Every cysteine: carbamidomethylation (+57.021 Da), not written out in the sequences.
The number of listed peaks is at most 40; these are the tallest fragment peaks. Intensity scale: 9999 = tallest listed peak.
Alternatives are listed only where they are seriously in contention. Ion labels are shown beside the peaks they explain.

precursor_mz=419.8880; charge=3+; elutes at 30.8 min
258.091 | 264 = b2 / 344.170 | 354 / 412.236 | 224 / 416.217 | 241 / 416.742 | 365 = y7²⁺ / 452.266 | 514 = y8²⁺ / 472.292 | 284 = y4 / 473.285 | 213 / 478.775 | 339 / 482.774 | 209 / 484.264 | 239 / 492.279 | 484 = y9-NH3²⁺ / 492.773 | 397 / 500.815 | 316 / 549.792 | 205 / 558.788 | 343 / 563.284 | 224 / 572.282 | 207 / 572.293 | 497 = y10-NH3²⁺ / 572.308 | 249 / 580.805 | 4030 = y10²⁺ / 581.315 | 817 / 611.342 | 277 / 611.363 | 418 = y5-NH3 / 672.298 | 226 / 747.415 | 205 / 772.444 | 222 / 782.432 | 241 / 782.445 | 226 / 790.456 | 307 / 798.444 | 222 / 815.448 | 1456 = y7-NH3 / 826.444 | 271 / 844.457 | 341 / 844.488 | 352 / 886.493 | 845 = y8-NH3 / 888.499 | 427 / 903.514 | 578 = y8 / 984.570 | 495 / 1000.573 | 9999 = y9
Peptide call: PCPAGFRVPTR [0.99]
Modified residues: only the fixed ones; Elemental formula: C55H88N18O14S; Calculated monoisotopic mass: 1256.6448 Da; Error: -2.1 ppm; Matched intensity: 70%

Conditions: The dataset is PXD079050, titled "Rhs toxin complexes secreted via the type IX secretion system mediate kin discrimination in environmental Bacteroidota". Origin (species): Chryseobacterium nematophagum. Conditions of this sample: material: culture supernatant (secreted proteins); genotype: wild type; time: overnight culture; extract: TCA precipitation. The proteins had been digested by trypsin. What were the spectra measured on? timsTOF HT.